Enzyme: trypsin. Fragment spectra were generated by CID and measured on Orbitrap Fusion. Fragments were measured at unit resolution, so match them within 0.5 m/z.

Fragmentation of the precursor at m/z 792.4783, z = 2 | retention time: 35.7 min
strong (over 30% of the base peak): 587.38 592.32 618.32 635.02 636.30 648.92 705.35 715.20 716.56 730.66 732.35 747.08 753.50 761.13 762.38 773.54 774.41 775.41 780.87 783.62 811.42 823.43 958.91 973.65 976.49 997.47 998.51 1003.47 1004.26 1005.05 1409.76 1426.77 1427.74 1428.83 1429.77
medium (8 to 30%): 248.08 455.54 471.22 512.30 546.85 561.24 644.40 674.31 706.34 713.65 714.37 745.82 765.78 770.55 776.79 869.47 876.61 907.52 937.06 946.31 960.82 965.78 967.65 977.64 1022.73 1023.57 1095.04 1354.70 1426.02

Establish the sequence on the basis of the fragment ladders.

Converting the precursor at m/z 792.4783 (2+) to neutral mass gives 1582.942 Da.

y series, C-terminal end first, starting from the mass of water plus a proton (19.018):
y ion 561.24: +542.22 = a gap (residues unknown)
y ion 674.31: +113.07 = L/I
y ion 811.42: +137.11 = H
y ion 997.47: +186.05 = a gap (could be W, or A + D, or E + G, or S + V, in either order)
MH+ - last y ion: 586.48 = K(+229.16) with the terminal +229.16

b ladder, starting at 1.007 for a proton, read from the N-terminus:
b1 587.38: +586.37 = K(+229.16) with the terminal +229.16
b2 644.40: +57.02 = G
b3 773.54: +129.14 = E
b5 1023.57: +250.03 = a gap (could be H + L/I, or S + Y, in either order)
b ion 1409.76: +386.19 = a gap (residues unknown)
Step from the final b ion to the whole peptide (MH+ - H2O): 156.18 = R

From these steps alone: [TMT6plex]-K[TMT6plex]GEHL[386.19 Da]R. I and L are not distinguished.

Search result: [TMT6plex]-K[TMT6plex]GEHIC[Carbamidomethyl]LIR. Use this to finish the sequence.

The gap of 386.19 is C[Carbamidomethyl]LI, calculated 386.199.
Peptide mass: 1582.938 Da (calculated).

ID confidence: 99%
Peak labels:
y6 811.42
parent-18^2+ 783.62
b8 1409.76
b3 773.54
y8 997.47
y8 isotope 998.51
b1 587.38
b3 isotope 774.41
y5 674.31
b2 644.40
b5 1023.57
y7^2+ 471.22
y4 561.24
b5^2+ 512.30